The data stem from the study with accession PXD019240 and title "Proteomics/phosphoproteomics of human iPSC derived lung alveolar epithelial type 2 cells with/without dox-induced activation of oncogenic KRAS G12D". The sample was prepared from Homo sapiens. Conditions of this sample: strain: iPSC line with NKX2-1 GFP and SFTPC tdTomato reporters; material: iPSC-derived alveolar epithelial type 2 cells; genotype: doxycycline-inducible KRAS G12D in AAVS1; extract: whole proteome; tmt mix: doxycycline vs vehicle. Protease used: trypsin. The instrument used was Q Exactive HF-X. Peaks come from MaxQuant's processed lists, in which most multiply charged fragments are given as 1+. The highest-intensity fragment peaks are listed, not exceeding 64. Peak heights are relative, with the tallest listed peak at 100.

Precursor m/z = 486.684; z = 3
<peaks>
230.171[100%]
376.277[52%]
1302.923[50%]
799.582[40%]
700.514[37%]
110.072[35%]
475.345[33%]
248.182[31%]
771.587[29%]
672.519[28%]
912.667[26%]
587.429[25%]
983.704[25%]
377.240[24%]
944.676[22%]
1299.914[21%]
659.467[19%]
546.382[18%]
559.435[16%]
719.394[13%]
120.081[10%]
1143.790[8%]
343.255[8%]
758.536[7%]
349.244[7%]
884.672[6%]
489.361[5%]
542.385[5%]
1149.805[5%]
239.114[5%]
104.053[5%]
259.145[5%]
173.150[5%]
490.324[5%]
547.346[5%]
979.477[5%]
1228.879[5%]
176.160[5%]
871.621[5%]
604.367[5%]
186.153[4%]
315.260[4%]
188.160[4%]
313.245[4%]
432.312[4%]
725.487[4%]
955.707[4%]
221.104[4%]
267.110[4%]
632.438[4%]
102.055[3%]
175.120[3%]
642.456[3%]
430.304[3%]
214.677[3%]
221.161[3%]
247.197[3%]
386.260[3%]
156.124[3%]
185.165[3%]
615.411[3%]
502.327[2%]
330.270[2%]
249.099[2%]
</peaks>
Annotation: y1 (376.28); y2 (475.35); y3 (546.38); y4 (659.47); y5 (758.54); y6 (871.62); b1 (587.43); b2 (700.51); b3 (799.58); b4 (912.67); b5 (983.70); a1 (559.44); a2 (672.52); a3 (771.59); a4 (884.67); a5 (955.71); whole tag (230.17)
Possible sequences: {"(+229.16)-K(+229.16)LVLAVK(+229.16)": "99%"}
Theoretical neutral mass: 1457.0314 Da; Explained intensity: 56%; Backbone bonds with an ion: 6 of 6; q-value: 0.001; Taxon: Homo sapiens; Observed mass: 1457.030 Da; Order not fixed by the main ion series: none